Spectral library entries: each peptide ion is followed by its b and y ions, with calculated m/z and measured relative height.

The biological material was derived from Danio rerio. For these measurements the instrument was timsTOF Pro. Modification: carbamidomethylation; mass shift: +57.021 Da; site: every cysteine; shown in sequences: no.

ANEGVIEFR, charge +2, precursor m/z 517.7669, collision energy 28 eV
186.087 2 b2
315.130 7 b3
322.187 24 y2
372.151 11 b4
451.230 29 y3
471.220 4 b5
564.314 100 y4
663.382 22 y5
720.404 69 y6
849.446 29 y7
860.415 3 b8
963.489 5 y8

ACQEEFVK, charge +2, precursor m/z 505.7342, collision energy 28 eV
232.075 37 b2
246.181 57 y2
360.134 23 b3
393.250 66 y3
489.176 23 b4
522.292 49 y4
618.219 25 b5
651.335 100 y5
765.287 20 b6
779.393 85 y6
939.424 48 y7

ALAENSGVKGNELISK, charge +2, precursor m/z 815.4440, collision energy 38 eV
234.145 79 y2
256.166 55 b3
347.229 60 y3
385.208 59 b4
460.313 40 y4
499.251 51 b5
586.283 42 b6
589.356 52 y5
643.305 48 b7
703.398 45 y6
742.373 100 b8
760.420 69 y7
870.468 11 b9
888.515 50 y8
927.489 20 b10
987.583 11 y9
1041.532 38 b11
1044.605 23 y10
1131.637 39 y11
1170.575 20 b12
1245.680 42 y12
1283.659 10 b13
1396.743 29 b14
1483.775 10 b15

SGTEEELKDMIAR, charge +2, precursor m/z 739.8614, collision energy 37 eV
246.108 14 b3
246.156 16 y2
359.240 34 y3
375.151 52 b4
490.281 25 y4
504.194 27 b5
605.308 100 y5
633.236 56 b6
733.403 95 y6
746.320 6 b7
846.487 67 y7
975.529 27 y8
989.442 18 b9
1104.572 11 y9
1120.483 6 b10
1233.567 12 b11
1233.614 33 y10
1334.662 5 y11

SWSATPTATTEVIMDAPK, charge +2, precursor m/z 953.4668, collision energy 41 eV
244.166 11 y2
274.119 62 b2
315.203 51 y3
361.151 38 b3
430.230 41 y4
432.188 30 b4
533.235 100 b5
561.270 38 y5
630.288 18 b6
674.354 22 y6
731.336 9 b7
773.423 30 y7
802.373 67 b8
902.465 36 y8
903.421 8 b9
1003.513 21 y9
1104.561 12 y10
1175.598 8 y11
1345.663 37 b13
1373.698 59 y13

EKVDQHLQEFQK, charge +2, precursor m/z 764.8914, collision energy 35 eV
258.145 20 b2
275.171 39 y2
357.213 100 b3
422.240 87 y3
472.240 61 b4
551.282 66 y4
600.299 12 b5
679.341 36 y5
737.358 20 b6
792.425 37 y6
850.442 38 b7
929.484 42 y7
978.500 27 b8
1057.542 27 y8
1107.543 63 b9
1172.569 31 y9
1254.611 41 b10

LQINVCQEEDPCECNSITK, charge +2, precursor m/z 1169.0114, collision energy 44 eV
242.150 92 b2
248.160 93 y2
355.234 49 b3
361.245 13 y3
448.277 70 y4
469.277 86 b4
562.320 52 y5
568.345 100 b5
722.350 14 y6
728.376 13 b6
851.393 51 y7
856.435 32 b7
985.477 86 b8
1108.476 56 y9
1114.520 70 b9
1223.503 14 y10
1229.547 51 b10
1481.588 75 y12

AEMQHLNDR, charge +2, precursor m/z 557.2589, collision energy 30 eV
290.146 17 y2
332.127 45 b3
404.189 76 y3
460.186 26 b4
517.273 80 y4
597.245 28 b5
654.332 100 y5
710.329 26 b6
782.390 52 y6
824.372 17 b7
913.431 33 y7
939.399 10 b8
1042.474 12 y8

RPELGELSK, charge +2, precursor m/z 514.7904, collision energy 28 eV
234.145 4 y2
254.161 7 b2
347.229 15 y3
383.204 11 b3
476.271 11 y4
496.288 15 b4
533.293 2 y5
553.309 28 b5
646.377 8 y6
682.352 100 b6
775.420 6 y7
795.436 27 b7
872.472 8 y8
882.468 14 b8

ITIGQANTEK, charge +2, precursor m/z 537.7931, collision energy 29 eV
215.139 10 b2
276.155 24 y2
328.223 52 b3
377.203 25 y3
385.245 21 b4
491.246 32 y4
562.283 44 y5
690.342 11 y6
747.363 67 y7
860.447 100 y8
961.495 34 y9

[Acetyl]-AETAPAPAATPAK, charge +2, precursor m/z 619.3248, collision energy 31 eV
243.098 10 b2
315.203 27 y3
344.145 26 b3
415.182 18 b4
416.250 3 y4
487.287 12 y5
558.325 3 y6
655.377 38 y7
726.414 3 y8
823.467 100 y9
894.504 14 y10
995.552 14 y11

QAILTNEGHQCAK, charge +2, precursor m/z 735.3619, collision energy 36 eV
200.103 20 b2
313.187 100 b3
378.181 43 y3
426.271 17 b4
506.239 26 y4
527.319 15 b5
641.362 15 b6
643.298 18 y5
700.320 50 y6
827.426 27 b8
829.362 29 y7
943.405 24 y8
964.485 14 b9
1044.453 39 y9
1157.537 16 y10
1270.621 7 y11